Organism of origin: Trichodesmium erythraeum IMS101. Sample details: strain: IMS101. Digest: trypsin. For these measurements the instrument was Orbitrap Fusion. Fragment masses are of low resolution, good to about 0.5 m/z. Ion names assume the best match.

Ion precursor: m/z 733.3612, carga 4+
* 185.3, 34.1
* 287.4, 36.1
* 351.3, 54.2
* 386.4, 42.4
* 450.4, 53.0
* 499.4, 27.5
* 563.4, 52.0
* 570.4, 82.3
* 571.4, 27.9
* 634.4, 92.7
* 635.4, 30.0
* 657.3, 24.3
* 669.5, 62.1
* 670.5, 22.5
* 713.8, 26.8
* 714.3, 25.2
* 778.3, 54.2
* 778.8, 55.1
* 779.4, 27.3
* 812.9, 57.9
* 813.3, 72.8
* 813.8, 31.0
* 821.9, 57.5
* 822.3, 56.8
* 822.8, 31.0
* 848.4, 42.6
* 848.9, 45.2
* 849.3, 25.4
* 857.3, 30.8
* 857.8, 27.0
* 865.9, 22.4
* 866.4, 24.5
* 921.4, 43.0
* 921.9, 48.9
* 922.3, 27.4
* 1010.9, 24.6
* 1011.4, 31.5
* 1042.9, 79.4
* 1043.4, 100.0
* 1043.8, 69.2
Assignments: y3 +GM[Oxidation]K = 351.3 | y4 +V = 450.4 | y5 +I = 563.4 | y6 +A = 634.4 | b12++ = 713.8 | b13++ +E = 778.8 | b14++ +S = 821.9 | b15++ +A = 857.3 | b16++ +Q = 921.9 | b19++ +AGD = 1043.4 | a2 = 185.3 | b11++ or b18+++ = 657.3 | y6 iso1 = 635.4
Plausible peptides:
- LVEM[Oxidation]HADSREEIESAQAGDIVAIVGM[Oxidation]K (90%)
Mods: oxidation on M4 and oxidation on M26
Elemental formula: C122H204N34O45S2
Theoretical neutral mass: 2929.4161 Da
Mass error: -0.1 ppm
Intensity explained: 37%
Bond coverage: 10 of 26
Neutral mass: 2929.416 Da
Stretches of unproven order: L1-I12, A17-D19, I20-V21, G25-K27